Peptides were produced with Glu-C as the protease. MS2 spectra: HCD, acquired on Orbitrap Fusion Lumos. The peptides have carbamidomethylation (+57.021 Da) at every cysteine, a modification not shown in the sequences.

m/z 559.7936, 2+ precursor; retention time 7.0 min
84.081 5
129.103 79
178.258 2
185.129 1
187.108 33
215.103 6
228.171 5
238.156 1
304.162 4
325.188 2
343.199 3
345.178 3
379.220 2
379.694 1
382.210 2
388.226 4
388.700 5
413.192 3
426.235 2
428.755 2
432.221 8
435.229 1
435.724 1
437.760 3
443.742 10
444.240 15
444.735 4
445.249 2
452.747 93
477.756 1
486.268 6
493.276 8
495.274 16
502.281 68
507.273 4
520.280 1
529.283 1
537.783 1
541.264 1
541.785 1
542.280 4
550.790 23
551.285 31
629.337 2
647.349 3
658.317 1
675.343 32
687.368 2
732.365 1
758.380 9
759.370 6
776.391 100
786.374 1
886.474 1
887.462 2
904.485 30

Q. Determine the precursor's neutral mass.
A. 1117.573 Da, calculated as (m/z − 1.00728) × 2.

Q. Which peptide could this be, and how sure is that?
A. {"DVKTDKQRE": "99%"}

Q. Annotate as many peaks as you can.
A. 776.391 y6, 452.747 y7(2+), 502.281 y8(2+), 187.108 a2, 675.343 y5, 551.285 precursor-NH3(2+), 904.485 y7, 550.790 precursor-H2O(2+), 443.742 y7-H2O(2+), 758.380 y6-H2O, 432.221 y3, 493.276 y8-H2O(2+), 486.268 b8(2+), 759.370 y6-NH3, 215.103 b2, 84.081 immonium K-NH3, 228.171 internal-VK, 388.700 y6(2+), 304.162 y2, 345.178 internal-KTD, 343.199 b3, 325.188 b3-H2O, 426.235 b4-H2O, 887.462 y7-NH3, 687.368 b6, 658.317 y5-NH3, 886.474 y7-H2O, 477.756 b8-NH3(2+), 379.694 y6-H2O(2+), 541.264 b5-H2O

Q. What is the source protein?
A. Multiple myeloma tumor-associated protein 2 (MMTAG2, Q9BU76), residues 20 to 28.

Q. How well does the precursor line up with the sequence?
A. Using the theoretical m/z of 559.7937, one obtains an error of -0.1 ppm.

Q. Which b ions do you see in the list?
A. b2, b3, b6 and b8.

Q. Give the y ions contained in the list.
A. y2, y3, y5, y6, y7 and y8.